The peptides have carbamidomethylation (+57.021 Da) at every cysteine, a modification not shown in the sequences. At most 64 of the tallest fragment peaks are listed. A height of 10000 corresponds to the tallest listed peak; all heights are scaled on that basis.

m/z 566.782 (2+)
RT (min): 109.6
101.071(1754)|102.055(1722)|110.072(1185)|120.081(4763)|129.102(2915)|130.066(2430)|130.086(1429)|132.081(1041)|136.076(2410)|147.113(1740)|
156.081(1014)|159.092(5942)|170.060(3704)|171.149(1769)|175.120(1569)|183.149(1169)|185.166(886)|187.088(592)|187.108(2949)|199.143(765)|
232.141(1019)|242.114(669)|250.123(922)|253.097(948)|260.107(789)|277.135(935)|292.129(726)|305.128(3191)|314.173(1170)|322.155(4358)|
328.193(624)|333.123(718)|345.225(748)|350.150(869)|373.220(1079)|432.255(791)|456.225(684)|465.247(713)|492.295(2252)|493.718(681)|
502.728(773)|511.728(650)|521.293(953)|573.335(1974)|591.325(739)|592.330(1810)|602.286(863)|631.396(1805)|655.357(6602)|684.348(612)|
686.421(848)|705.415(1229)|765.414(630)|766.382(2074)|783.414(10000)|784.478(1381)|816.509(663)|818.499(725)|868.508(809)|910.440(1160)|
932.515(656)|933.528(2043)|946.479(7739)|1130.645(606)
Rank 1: WYQYFIGR
Estimated confidence: firm
Modifications: none | Chemical formula: C57H73N13O12 | Explained intensity: 47% | Bond coverage: 7 of 7 | Residues whose order the peaks leave open: none
Assignments: 175.120 y1 +R, 232.141 y2 +G, 345.225 y3 +I, 492.295 y4 +F, 655.357 y5 +Y, 783.414 y6 +Q, 946.479 y7 +Y, 350.150 b2 +WY, 766.382 y6-NH3, 322.155 a2, 292.129 int YQ, 101.071 immonium Q, 120.081 immonium F, 136.076 immonium Y, 159.092 immonium W

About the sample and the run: The sample was prepared from Saccharomyces cerevisiae. Sample details: material: mitochondria. Protease used: trypsin. Acquisition instrument: Orbitrap Exploris 480.